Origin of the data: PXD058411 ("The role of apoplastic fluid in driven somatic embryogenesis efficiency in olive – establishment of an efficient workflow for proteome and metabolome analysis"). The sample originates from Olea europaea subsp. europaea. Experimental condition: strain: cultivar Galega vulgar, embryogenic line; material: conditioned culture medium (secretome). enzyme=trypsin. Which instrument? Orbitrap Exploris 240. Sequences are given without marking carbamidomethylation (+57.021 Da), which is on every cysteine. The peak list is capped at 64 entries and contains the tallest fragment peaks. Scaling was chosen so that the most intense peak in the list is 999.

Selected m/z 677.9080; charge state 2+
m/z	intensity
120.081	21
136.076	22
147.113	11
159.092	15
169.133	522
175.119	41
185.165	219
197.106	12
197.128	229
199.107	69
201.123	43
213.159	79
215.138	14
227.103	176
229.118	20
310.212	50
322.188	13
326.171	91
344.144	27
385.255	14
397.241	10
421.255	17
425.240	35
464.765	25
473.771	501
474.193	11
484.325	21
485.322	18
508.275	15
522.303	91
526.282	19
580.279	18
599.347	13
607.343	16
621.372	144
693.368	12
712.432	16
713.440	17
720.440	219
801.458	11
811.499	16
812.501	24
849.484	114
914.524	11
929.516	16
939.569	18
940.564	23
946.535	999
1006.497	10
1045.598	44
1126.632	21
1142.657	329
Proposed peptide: LVPVPEVVTVFR
Confidence: 0.99
Alternative assignments: nothing close
Theoretical neutral mass: 1353.8020 Da; Error: -0.4 ppm; Matched intensity: 90%; Cleavages seen: 10 of 11; Measured neutral mass: 1353.801 Da; Order taken from the database: L1-V2
Labelled peaks: imm. F at 120.08, int(VP-CO) at 169.13, y_1 at 175.12, a_2 at 185.17, int(VP) at 197.13, int(PE-CO) at 199.11, int(VT) at 201.12, b_2 at 213.16, int(PE) at 227.10, b_3 at 310.21, y_2 at 322.19, int(VPE) at 326.17, y_3 at 421.26, y_7²⁺ at 425.24, y_8-H2O²⁺ at 464.77, y_8²⁺ at 473.77, y_4 at 522.30, y_5 at 621.37, y_6 at 720.44, y_7 at 849.48, y_8-NH3 at 929.52, y_8 at 946.54, y_9 at 1045.60, y_10 at 1142.66
Likely co-fragmented peptide: DLDAGAVLDVPLR (2+, m/z 677.37): b_2 at 229.12, b_3 at 344.14, y_3 at 385.26, y_4 at 484.33, y_5 at 599.35, y_6 at 712.43, y_7 at 811.50